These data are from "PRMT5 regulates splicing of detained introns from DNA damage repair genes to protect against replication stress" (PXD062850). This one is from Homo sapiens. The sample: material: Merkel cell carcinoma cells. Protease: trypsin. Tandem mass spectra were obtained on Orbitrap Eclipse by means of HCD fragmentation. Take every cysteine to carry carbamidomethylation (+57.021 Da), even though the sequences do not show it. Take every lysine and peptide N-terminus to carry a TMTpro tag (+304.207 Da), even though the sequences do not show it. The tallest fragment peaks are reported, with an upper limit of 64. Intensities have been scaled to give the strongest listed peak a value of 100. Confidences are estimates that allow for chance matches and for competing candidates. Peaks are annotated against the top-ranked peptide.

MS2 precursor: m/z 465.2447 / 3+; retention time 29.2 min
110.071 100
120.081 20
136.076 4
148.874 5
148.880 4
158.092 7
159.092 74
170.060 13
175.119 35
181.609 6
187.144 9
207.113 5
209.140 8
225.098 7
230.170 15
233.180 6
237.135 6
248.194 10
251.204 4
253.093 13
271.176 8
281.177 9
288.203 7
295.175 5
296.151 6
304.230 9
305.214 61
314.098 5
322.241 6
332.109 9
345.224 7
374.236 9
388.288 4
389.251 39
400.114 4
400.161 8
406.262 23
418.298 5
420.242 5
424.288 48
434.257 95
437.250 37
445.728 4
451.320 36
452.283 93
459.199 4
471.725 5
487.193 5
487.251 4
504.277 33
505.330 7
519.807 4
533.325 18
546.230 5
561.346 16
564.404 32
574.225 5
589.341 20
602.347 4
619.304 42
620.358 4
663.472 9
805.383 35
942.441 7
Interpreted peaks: 175.119 [y(1)] | 288.203 [y(2)] | 389.251 [y(3)] | 504.277 [y(4)] | 619.304 [y(5)] | 805.383 [y(6)] | 942.441 [y(7)] | 471.725 [y(7)^2+] | 452.283 [b(1)] | 589.341 [b(2)] | 295.175 [b(2)^2+] | 445.728 [b(4)^2+] | 158.092 [y(1)-NH3] | 271.176 [y(2)-NH3] | 487.251 [y(4)-NH3] | 424.288 [a(1)] | 561.346 [a(2)] | 314.098 [int DDT-H2O] | 332.109 [int DDT] | 110.071 [immonium H] | 120.081 [immonium F] | 159.092 [immonium W] | 305.214 [intact tag]
Call: FHWDDTIR (prob. 0.99)
Molecular formula: C58[13C]7H93N15[15N]2O17
Precursor error: +0.8 ppm
Intensity explained: 59%
Bond coverage: 7 of 7
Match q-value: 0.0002
Source protein: Ubinuclein-2 (UBN2, Q6ZU65)
Residues: 603-610
Species: Homo sapiens
Observed mass: 1392.712 Da